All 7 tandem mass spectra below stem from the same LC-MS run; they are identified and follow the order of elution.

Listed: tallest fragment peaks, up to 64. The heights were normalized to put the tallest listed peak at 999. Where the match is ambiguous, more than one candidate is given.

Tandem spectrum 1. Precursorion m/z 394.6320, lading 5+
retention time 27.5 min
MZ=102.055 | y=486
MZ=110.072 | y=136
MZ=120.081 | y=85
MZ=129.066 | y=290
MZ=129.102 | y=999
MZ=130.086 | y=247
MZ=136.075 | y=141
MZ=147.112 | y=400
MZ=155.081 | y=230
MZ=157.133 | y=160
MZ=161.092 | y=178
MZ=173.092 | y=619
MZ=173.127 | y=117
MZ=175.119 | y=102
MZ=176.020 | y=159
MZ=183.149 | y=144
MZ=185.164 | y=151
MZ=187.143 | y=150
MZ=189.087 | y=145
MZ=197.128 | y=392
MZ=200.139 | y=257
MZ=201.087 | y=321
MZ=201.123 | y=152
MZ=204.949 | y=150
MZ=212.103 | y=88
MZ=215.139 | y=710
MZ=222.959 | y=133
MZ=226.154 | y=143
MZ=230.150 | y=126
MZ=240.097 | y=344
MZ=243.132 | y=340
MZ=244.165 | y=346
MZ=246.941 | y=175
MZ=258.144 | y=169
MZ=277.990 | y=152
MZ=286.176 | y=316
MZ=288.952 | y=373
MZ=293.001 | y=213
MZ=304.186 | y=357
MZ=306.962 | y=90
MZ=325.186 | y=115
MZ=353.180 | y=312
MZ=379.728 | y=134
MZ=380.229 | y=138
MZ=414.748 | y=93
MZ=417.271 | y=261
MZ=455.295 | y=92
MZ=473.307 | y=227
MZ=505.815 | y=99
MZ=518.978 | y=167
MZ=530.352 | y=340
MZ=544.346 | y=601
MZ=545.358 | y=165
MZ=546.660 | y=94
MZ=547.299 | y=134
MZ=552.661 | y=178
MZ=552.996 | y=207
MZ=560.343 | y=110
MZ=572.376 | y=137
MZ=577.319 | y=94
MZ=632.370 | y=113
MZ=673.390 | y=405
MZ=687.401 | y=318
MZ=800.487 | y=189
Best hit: AEITSSNKKPILDVTKPK
Certainty: confident
Other possibilities: -
Elemental formula: C87H153N23O28
Organism: Homo sapiens
Residues the ladder does not order: A1-E2, S5-K9, P10-I11, T15-K16
Fragment matches: [(129.102, "y1-18"), (173.092, "a2"), (102.055, "immonium E"), (147.112, "y1"), (244.165, "y2"), (201.087, "b2"), (687.401, "y6"), (286.176, "a3"), (130.086, "y1-17"), (473.307, "y4"), (552.996, "y15^3 isotope"), (800.487, "y7"), (552.661, "y15^3"), (518.978, "y14^3"), (226.154, "y2-18"), (572.376, "y5"), (505.815, "y9^2"), (455.295, "y4-18")]

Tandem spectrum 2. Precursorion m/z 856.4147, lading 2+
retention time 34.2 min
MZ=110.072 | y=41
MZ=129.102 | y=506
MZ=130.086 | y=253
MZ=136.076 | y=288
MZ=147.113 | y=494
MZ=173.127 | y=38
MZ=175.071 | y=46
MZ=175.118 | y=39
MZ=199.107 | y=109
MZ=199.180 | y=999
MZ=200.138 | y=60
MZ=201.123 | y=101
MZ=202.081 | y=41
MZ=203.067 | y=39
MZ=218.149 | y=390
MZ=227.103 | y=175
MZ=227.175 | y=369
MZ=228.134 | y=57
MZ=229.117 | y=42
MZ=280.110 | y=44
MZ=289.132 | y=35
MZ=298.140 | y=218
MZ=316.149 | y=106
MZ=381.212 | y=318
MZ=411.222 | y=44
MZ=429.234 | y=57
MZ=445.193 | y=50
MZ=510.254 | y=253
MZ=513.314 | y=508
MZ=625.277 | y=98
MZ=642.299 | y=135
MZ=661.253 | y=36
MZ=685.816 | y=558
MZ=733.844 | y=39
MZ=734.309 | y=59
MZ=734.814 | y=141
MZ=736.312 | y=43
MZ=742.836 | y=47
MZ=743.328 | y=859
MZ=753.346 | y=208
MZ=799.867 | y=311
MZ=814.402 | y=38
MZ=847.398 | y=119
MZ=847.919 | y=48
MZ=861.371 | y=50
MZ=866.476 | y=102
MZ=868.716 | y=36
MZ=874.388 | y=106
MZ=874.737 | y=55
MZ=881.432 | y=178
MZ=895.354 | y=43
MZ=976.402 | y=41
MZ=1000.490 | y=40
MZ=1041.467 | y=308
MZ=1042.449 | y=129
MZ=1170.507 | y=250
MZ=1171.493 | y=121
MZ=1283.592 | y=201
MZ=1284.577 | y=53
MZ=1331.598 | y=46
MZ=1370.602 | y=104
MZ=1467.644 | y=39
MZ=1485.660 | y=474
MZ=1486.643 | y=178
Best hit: LLN(+0.98)SLEC(+57.02)KQDEYAK
Certainty: confident
Other possibilities: -
Elemental formula: C73H118N18O27S
Organism: Homo sapiens
Residues the ladder does not order: none
Fragment matches: [(199.180, "a2"), (743.328, "y12^2"), (685.816, "y11^2"), (129.102, "y1-18"), (147.113, "y1"), (1485.660, "y12"), (218.149, "y2"), (227.175, "b2"), (381.212, "y3"), (799.867, "y13^2"), (1041.467, "y8"), (136.076, "immonium Y"), (130.086, "y1-17"), (510.254, "y4"), (1170.507, "y9"), (298.140, "int. LN(+0.98)S-18"), (753.346, "y6"), (1283.592, "y10"), (881.432, "y7"), (734.814, "y12-17^2"), (642.299, "y10^2"), (316.149, "int. LN(+0.98)S"), (201.123, "y2-17"), (625.277, "y5"), (200.138, "y2-18"), (429.234, "b4"), (445.193, "int. N(+0.98)SLE"), (175.071, "int. N(+0.98)S-28"), (411.222, "b4-18"), (736.312, "y6-17"), (229.117, "int. LN(+0.98)"), (1467.644, "y12-18"), (203.067, "int. N(+0.98)S"), (289.132, "int. C(+57.02)K")]

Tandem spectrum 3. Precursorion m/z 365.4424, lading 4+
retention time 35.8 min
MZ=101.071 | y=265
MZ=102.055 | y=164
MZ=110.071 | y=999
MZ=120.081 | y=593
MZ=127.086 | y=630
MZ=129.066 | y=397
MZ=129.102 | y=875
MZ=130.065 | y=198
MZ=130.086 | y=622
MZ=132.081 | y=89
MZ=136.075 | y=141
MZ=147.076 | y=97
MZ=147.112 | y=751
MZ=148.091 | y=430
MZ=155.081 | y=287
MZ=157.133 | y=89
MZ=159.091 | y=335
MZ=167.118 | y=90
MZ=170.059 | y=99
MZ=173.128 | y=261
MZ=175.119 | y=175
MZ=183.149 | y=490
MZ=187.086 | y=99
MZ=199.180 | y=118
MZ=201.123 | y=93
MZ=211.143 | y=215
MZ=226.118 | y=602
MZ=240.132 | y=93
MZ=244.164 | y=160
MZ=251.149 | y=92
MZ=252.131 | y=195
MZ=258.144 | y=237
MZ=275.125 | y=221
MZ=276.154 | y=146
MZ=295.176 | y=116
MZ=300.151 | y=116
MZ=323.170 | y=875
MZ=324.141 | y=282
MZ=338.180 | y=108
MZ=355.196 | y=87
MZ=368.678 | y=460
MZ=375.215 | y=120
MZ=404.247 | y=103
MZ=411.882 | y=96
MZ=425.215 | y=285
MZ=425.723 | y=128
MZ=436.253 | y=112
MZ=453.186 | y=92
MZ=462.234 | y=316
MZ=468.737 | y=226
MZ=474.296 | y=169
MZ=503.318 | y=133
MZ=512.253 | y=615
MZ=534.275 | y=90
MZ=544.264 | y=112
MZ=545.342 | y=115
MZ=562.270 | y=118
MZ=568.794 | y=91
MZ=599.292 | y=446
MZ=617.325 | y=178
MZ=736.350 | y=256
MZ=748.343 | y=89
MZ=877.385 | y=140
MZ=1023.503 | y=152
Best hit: AGPPLSSLHHWEK
Certainty: confident
Other possibilities: -
Elemental formula: C67H99N19O18
Organism: Homo sapiens
Residues the ladder does not order: A1-G2, S7-L8
Fragment matches: [(110.071, "immonium H"), (129.102, "y1-18"), (323.170, "b4"), (147.112, "y1"), (127.086, "int. GP-28"), (130.086, "y1-17"), (512.253, "y8^2"), (226.118, "b3"), (183.149, "int. PL-28"), (368.678, "y5^2"), (599.292, "y4"), (129.066, "b2"), (159.091, "immonium W"), (462.234, "y3"), (155.081, "int. GP"), (425.215, "int. SSLH"), (101.071, "a2"), (173.128, "int. LS-28"), (736.350, "y5"), (258.144, "y2-18"), (468.737, "y7^2"), (275.125, "int. HH"), (211.143, "int. PL"), (252.131, "int. GPP"), (617.325, "y10^2"), (102.055, "immonium E"), (1023.503, "y8"), (276.154, "y2"), (300.151, "y4^2"), (295.176, "a4"), (436.253, "b5"), (338.180, "int. SLH"), (411.882, "y10^3"), (201.123, "int. LS"), (251.149, "int. LH"), (453.186, "int. HWE"), (568.794, "y9^2")]

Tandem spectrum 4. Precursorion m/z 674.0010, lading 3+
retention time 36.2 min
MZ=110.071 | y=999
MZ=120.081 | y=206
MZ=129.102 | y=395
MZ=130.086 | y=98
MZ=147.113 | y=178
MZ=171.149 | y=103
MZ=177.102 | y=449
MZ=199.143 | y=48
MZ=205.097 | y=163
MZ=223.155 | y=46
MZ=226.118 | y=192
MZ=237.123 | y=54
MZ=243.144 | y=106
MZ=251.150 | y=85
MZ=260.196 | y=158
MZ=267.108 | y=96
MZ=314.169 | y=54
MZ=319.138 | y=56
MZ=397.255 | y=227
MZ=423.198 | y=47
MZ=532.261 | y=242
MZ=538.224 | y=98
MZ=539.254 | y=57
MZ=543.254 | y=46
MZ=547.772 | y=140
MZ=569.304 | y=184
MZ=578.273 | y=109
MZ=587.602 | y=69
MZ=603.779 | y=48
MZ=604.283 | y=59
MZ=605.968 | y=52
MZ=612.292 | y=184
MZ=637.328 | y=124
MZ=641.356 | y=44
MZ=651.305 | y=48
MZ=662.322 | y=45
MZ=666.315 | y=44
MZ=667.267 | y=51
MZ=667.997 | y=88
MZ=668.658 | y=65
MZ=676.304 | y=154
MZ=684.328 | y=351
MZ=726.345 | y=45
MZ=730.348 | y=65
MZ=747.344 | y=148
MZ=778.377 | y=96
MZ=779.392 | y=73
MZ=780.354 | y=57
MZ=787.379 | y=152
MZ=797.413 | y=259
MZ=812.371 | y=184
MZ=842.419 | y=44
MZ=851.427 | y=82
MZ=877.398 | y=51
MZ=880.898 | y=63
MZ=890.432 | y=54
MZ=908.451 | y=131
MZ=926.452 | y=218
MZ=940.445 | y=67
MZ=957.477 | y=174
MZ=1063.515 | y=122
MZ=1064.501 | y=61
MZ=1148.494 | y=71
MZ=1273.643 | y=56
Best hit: GFNKNDAPLHEIN(+0.98)GDHLK
Certainty: confident
Other possibilities: -
Elemental formula: C88H134N26O29
Organism: Homo sapiens
Residues the ladder does not order: G1-F2, N5-D6, P8-L9, G14-D15
Fragment matches: [(110.071, "immonium H"), (177.102, "a2"), (129.102, "y1-18"), (684.328, "y6"), (797.413, "y7"), (532.261, "y9^2"), (397.255, "y3"), (926.452, "y8"), (120.081, "immonium F"), (569.304, "y5"), (612.292, "b11^2"), (812.371, "b15^2"), (147.113, "y1"), (957.477, "b9"), (205.097, "b2"), (260.196, "y2"), (676.304, "b6"), (787.379, "y14^2"), (747.344, "b7"), (547.772, "b10^2"), (908.451, "y16^2"), (637.328, "y11^2"), (1063.515, "y9"), (243.144, "int. NK"), (130.086, "y1-17"), (778.377, "y14-18^2"), (267.108, "int. HE"), (667.997, "parent-18^3"), (251.150, "int. LH"), (851.427, "y15^2"), (940.445, "b9-17"), (880.898, "b16^2"), (604.283, "b11-17^2 isotope"), (539.254, "b10-17^2"), (319.138, "b3"), (1273.643, "y11"), (605.968, "y16^3"), (603.779, "b11-17^2"), (423.198, "int. GDHL"), (223.155, "int. LH-28"), (726.345, "b13^2"), (666.315, "y6-18"), (842.419, "y15-18^2")]

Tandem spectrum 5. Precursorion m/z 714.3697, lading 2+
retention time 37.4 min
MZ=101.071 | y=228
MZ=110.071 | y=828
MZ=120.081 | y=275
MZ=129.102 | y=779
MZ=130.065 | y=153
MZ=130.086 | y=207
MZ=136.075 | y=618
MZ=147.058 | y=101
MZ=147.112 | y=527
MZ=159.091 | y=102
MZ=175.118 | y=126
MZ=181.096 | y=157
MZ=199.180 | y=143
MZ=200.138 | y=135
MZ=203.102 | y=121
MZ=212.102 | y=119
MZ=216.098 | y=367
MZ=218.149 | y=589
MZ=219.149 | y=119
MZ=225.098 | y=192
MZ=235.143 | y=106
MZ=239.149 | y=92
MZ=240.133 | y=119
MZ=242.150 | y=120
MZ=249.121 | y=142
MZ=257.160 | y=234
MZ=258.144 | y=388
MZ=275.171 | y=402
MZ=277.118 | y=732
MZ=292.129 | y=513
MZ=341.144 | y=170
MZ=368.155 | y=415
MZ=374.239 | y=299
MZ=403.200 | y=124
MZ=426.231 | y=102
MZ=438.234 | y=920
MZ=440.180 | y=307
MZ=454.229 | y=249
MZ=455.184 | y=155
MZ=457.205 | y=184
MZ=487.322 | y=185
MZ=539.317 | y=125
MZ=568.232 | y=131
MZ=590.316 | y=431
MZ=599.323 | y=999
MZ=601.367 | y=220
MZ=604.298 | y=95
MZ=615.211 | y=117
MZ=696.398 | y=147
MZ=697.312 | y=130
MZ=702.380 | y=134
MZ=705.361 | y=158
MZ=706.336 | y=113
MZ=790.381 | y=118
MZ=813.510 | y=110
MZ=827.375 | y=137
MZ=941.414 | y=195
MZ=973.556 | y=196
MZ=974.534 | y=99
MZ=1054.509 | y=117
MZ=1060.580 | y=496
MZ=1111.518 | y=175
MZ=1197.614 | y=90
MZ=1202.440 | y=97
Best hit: TEHSC(+57.02)VINIGVAK
Certainty: confident
Other possibilities: -
Elemental formula: C60H102N18O20S
Organism: Homo sapiens
Residues the ladder does not order: T1-E2, V6-I7
Fragment matches: [(599.323, "y11^2"), (110.071, "immonium H"), (129.102, "y1-18"), (218.149, "y2"), (147.112, "y1"), (1060.580, "y10"), (590.316, "y11-18^2"), (368.155, "b3"), (374.239, "y4"), (601.367, "y6"), (130.086, "y1-17"), (973.556, "y9"), (941.414, "b8"), (225.098, "int. HS"), (487.322, "y5"), (1111.518, "b10"), (705.361, "parent-18^2"), (455.184, "b4"), (827.375, "b7"), (200.138, "y2-18"), (203.102, "a2"), (1054.509, "b9"), (615.211, "b5"), (813.510, "y8")]

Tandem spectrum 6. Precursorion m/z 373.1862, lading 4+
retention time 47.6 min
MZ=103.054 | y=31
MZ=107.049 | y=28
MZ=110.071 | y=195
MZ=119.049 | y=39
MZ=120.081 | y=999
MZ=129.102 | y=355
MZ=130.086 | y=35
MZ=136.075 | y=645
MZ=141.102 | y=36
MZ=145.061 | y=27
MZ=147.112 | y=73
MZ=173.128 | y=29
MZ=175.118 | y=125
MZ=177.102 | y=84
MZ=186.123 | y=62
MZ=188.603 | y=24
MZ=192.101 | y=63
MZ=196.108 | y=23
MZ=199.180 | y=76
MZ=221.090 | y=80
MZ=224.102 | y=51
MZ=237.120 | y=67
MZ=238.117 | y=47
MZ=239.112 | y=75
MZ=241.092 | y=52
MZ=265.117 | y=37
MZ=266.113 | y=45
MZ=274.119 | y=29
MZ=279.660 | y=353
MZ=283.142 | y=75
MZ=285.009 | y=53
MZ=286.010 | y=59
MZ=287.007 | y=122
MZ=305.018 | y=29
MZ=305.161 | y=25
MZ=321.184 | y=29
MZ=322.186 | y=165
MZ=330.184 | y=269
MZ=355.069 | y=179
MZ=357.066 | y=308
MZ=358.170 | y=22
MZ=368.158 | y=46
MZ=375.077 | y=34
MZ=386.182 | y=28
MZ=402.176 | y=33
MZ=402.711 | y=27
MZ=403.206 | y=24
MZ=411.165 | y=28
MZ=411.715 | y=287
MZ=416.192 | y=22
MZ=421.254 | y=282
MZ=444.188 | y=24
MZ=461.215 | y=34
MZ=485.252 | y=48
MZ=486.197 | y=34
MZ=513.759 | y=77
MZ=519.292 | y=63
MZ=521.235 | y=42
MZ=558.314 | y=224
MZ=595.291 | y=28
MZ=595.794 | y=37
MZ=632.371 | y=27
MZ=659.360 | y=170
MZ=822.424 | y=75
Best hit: DGKYGFYTHVFR
Certainty: confident
Other possibilities: -
Elemental formula: C71H96N18O18
Organism: Homo sapiens
Residues the ladder does not order: D1-K3
Fragment matches: [(120.081, "immonium F"), (136.075, "immonium Y"), (279.660, "y4^2"), (411.715, "y6^2"), (421.254, "y3"), (330.184, "y5^2"), (558.314, "y4"), (110.071, "immonium H"), (659.360, "y5"), (322.186, "y2"), (175.118, "y1"), (221.090, "int. YG"), (513.759, "y8^2"), (822.424, "y6"), (239.112, "int. TH"), (283.142, "b3-18"), (186.123, "int. GK"), (485.252, "y7^2"), (368.158, "int. YGF"), (521.235, "b5"), (595.794, "y9^2 isotope"), (265.117, "int. YT"), (402.176, "int. YTH"), (595.291, "y9^2"), (402.711, "y6-18^2"), (145.061, "a2"), (305.161, "y2-17"), (403.206, "y6-17^2")]

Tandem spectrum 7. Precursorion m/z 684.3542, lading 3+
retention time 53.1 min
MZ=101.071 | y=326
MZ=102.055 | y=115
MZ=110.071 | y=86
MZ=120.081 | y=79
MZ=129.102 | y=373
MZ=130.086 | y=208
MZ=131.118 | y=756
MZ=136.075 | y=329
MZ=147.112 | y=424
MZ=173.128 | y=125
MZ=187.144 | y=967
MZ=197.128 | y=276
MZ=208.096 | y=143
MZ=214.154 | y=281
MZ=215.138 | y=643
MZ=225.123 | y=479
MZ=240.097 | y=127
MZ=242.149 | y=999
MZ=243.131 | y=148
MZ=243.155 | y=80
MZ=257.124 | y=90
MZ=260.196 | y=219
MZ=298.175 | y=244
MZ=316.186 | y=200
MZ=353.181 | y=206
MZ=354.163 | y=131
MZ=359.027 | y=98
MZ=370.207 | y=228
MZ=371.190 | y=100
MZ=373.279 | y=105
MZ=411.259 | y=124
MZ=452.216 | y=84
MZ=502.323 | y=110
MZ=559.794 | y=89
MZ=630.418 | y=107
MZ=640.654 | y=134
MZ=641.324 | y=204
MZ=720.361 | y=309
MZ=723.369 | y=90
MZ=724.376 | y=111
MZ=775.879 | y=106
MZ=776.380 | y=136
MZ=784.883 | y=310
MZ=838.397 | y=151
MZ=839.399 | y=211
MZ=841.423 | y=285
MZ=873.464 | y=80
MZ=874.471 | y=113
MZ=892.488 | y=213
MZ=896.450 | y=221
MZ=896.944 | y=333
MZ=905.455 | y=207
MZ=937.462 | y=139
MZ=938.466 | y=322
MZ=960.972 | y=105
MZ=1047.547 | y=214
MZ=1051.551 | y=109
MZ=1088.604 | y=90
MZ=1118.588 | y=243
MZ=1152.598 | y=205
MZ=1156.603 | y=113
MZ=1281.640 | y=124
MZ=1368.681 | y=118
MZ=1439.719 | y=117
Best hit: LQQLEASYAC(+57.02)QEKELLK
Certainty: confident
Other possibilities: -
Elemental formula: C89H147N23O30S
Organism: Homo sapiens
Residues the ladder does not order: L1-Q2, C10-E12
Fragment matches: [(242.149, "b2"), (187.144, "y3^2"), (215.138, "int. LE-28"), (225.123, "b2-17"), (147.112, "y1"), (129.102, "y1-18"), (896.944, "y15-17^2"), (136.075, "immonium Y"), (101.071, "immonium Q"), (784.883, "y13^2"), (720.361, "y12^2"), (841.423, "y14^2"), (214.154, "a2"), (1118.588, "y9"), (370.207, "b3"), (260.196, "y2"), (1047.547, "y8"), (130.086, "y1-17"), (905.455, "y15^2"), (353.181, "b3-17"), (641.324, "y10^2"), (243.131, "int. LE"), (776.380, "y13-18^2 isotope"), (1281.640, "y10"), (1368.681, "y11"), (1439.719, "y12"), (102.055, "immonium E"), (502.323, "y4"), (630.418, "y5"), (775.879, "y13-18^2"), (960.972, "y16-17^2"), (373.279, "y3"), (371.190, "int. QLE"), (257.124, "int. QQ"), (559.794, "y9^2")]

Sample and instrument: The sample was sourced from Homo sapiens. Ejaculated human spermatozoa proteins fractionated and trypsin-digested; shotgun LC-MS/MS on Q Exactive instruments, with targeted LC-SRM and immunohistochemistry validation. Digest: trypsin. Spectra were acquired by HCD fragmentation.